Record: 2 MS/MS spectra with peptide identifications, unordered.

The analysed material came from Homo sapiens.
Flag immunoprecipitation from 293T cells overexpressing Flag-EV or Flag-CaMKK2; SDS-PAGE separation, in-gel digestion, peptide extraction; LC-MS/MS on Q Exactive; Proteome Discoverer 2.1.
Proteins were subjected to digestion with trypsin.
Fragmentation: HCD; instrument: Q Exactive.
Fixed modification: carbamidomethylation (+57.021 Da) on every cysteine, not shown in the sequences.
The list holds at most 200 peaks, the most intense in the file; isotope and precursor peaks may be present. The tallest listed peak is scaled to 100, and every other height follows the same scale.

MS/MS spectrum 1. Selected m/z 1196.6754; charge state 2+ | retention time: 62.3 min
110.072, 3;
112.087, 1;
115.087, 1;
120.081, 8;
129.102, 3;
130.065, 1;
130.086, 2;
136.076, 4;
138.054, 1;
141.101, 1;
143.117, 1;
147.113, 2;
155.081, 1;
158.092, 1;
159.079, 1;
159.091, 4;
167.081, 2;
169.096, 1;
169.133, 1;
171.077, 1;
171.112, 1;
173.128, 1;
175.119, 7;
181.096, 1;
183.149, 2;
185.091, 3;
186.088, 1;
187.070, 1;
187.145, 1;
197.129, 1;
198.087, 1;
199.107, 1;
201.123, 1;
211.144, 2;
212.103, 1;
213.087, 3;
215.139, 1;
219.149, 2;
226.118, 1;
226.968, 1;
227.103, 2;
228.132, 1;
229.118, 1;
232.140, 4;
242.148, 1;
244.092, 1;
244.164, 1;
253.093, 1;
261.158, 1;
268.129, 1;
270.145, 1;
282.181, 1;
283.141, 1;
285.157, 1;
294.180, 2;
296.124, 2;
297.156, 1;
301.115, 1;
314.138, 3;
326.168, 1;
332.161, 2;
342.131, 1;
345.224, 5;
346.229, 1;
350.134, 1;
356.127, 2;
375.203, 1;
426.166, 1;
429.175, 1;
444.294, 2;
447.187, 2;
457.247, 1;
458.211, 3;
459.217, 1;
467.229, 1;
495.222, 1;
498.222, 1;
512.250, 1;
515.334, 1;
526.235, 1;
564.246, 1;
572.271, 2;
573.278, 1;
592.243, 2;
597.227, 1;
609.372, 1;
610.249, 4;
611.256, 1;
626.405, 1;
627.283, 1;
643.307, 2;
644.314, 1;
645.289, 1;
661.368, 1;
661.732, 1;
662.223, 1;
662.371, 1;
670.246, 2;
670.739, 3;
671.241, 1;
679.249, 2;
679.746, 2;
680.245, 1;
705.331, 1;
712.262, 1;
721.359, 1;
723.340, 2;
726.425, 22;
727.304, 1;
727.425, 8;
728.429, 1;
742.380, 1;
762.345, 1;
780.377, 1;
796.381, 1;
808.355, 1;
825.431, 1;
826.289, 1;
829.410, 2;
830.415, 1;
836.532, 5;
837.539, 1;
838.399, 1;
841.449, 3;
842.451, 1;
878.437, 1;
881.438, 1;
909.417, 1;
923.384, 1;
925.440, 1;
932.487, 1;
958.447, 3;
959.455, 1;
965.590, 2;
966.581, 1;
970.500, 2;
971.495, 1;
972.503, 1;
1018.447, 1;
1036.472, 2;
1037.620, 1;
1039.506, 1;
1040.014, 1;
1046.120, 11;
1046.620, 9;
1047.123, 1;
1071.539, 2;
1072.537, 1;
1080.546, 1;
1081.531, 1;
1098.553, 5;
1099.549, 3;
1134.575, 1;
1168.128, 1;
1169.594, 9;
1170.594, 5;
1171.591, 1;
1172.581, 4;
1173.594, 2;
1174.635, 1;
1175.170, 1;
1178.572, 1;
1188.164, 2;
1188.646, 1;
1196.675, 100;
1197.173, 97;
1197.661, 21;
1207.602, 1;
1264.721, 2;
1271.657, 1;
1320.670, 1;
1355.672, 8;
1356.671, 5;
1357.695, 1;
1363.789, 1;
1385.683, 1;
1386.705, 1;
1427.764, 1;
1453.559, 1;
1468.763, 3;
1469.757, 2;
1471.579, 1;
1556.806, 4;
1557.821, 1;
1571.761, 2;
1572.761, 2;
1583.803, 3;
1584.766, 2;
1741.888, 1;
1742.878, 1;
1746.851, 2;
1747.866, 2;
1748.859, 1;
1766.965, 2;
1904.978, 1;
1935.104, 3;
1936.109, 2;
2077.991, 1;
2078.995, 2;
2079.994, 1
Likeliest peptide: WDRPLFTLVGLEEPLPLAGIR (high, 90%)
Assignments:
ion	m/z
prec++	1196.68
prec++ isotope	1197.17
y(19)++	1046.12
y(19)++ isotope	1046.62
Imm-F	120.08
y(1)	175.12
y(3)	345.22
y(8)	836.53
b(13)	1556.81
Imm-W	159.09
b(3)	458.21
y(18)	1935.10
y(18) isotope	1936.11
y(9)	965.59
prec-NH3++	1188.16
y(12)	1264.72
b(15)	1766.97
y(13)	1363.79
y(8) isotope	837.54
b(13) isotope	1557.82
b(12)	1427.76
LAG internal	242.15
y(6)-NH3	609.37
y(1)-NH3	158.09
y(19)++ 2nd isotope	1047.12
y(19)-NH3++	1037.62
y(6)	626.41
b(16)++	932.49
b(3) isotope	459.22
y(3) isotope	346.23
Imm-R-NH3	112.09
PLA internal	282.18
Apparently also in the isolation window: HDSEQDNSDNNTIFVQGLGENVTIESVADYFK, 3+, precursor 1195.88. Ions: y(1) 147.11, b(2) 253.09, y(2) 294.18, y(4) 572.27, b(5) 597.23, y(5) 643.31, y(6) 742.38, b(7) 826.29, y(7) 829.41, y(8) 958.45, y(9) 1071.54, y(10) 1172.58, y(11) 1271.66, y(12) 1385.68, y(14) 1571.76

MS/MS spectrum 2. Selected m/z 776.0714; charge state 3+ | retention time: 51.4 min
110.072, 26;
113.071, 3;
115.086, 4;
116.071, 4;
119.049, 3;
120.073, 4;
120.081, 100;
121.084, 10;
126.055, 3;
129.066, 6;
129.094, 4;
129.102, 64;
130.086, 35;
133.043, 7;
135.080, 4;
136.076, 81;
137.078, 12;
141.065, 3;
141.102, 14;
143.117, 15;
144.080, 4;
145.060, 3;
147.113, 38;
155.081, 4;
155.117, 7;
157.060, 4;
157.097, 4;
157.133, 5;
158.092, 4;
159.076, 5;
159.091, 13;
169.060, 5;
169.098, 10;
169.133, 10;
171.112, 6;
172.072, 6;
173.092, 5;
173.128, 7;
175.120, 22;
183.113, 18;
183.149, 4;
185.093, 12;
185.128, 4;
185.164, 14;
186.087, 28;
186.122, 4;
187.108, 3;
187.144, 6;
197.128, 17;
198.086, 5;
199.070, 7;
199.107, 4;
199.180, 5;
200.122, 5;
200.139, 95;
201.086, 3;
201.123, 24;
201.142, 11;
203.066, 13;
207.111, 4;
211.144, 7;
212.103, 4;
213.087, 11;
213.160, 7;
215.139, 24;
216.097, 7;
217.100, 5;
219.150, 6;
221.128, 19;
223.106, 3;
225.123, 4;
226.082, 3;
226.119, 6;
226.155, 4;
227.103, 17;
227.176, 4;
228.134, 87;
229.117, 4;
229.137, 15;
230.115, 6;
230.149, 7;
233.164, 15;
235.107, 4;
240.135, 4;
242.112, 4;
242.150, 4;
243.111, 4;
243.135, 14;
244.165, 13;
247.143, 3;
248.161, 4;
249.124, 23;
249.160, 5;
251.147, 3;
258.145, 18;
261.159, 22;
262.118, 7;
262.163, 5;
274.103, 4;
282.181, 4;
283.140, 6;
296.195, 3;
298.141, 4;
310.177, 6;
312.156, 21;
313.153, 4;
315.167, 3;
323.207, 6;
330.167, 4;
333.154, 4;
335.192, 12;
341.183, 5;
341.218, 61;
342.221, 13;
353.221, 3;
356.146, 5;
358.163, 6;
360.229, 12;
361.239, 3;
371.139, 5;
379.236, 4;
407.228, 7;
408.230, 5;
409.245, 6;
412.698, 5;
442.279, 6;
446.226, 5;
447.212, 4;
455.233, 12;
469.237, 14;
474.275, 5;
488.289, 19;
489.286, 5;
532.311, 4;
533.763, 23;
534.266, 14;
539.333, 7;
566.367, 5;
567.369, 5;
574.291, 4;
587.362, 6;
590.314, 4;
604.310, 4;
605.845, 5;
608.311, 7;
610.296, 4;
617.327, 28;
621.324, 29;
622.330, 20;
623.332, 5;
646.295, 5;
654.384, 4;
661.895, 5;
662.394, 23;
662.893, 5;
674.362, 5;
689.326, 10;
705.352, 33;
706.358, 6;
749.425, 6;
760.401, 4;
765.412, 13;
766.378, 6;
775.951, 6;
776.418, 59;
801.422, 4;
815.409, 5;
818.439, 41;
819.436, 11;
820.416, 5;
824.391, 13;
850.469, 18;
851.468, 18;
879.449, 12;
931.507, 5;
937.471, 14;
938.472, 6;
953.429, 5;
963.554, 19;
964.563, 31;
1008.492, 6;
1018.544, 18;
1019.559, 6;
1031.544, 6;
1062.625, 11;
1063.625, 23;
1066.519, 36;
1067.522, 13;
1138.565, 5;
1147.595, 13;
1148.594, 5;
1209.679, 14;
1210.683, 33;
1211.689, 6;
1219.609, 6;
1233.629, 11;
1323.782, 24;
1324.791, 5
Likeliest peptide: KHAASDVDLEIESLLNQQSTK (very high, 99%)
Assignments:
ion	m/z
y(1)-H2O	129.10
y(7)	818.44
y(1)	147.11
b(10)	1066.52
y(1)-NH3	130.09
y(6)	705.35
Imm-H	110.07
b(10)++	533.76
y(9)	1018.54
b(9)	937.47
b(9)++	469.24
b(10)++ isotope	534.27
b(10) isotope	1067.52
y(10)	1147.60
y(3)-H2O++	159.09
b(8)	824.39
y(3)	335.19
y(7) isotope	819.44
b(13)-H2O++	689.33
y(2)-H2O	230.15
y(6) isotope	706.36
b(9) isotope	938.47
y(10) isotope	1148.59
y(8)	931.51
y(4)-NH3	446.23
b(8)++	412.70
b(6)	610.30
y(2)	248.16
y(2)-NH3++	116.07